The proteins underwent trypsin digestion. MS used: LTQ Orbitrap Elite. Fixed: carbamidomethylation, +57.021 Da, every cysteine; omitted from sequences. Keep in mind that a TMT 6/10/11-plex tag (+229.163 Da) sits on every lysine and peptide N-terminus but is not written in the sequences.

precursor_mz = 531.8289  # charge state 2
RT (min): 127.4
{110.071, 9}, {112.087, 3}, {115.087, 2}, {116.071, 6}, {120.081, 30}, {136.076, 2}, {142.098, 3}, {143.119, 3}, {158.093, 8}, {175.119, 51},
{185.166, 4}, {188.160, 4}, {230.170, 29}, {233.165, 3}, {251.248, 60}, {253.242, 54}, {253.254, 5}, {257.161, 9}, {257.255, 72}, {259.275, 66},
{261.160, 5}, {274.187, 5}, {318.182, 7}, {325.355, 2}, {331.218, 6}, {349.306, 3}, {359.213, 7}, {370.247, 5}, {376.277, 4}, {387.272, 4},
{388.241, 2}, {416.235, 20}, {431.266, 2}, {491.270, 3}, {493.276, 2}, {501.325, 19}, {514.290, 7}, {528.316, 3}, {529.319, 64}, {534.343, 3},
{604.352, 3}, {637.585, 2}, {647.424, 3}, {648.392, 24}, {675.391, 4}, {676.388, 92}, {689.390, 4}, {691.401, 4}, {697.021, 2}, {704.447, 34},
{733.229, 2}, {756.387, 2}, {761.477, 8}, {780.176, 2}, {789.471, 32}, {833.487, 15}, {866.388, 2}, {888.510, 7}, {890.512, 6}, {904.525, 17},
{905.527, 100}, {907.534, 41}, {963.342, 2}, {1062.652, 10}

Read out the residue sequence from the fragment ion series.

Precursor m/z 531.8289 at 2+ works out to 1061.643 Da neutral mass.

y ions, from the C-terminus, starting at water plus a proton (19.018):
y1 175.119: +156.101 = R
y2 274.187: +99.068 = V
y3 387.272: +113.085 = L/I
y4 534.343: +147.071 = F
y5 647.424: +113.081 = L/I
y6 704.447: +57.023 = G
Step from the last y ion to MH+: 358.20 = E with the terminal +229.16

Start at 1.007 (a proton) and follow the b series from the N-terminus:
b1 359.213: +358.206 = E with the terminal +229.16
b2 416.235: +57.022 = G
b3 529.319: +113.084 = L/I
b4 676.388: +147.069 = F
b5 789.471: +113.083 = L/I
Step from the final b ion to the whole peptide (MH+ - H2O): 255.17 = a mass that would fit R + V

It matches EGLFLVR, which is 1061.644 Da by calculation. These steps cannot tell L from I.

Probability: 99%
Fragment matches:
- y1, 175.119
- y2, 274.187
- y3, 387.272
- y4, 534.343
- y5, 647.424
- y6, 704.447
- b1, 359.213
- b2, 416.235
- b3, 529.319
- b4, 676.388
- b5, 789.471
- y1-NH3, 158.093
- y2-NH3, 257.161
- y3-NH3, 370.247
- a1, 331.218
- a2, 388.241
- a3, 501.325
- a4, 648.392
- a5, 761.477
- precursor, 1062.652
- internal GLF, 318.182
- internal GLFL, 431.266
- immonium R-NH3, 112.087
- immonium F, 120.081
- tag ion, 230.170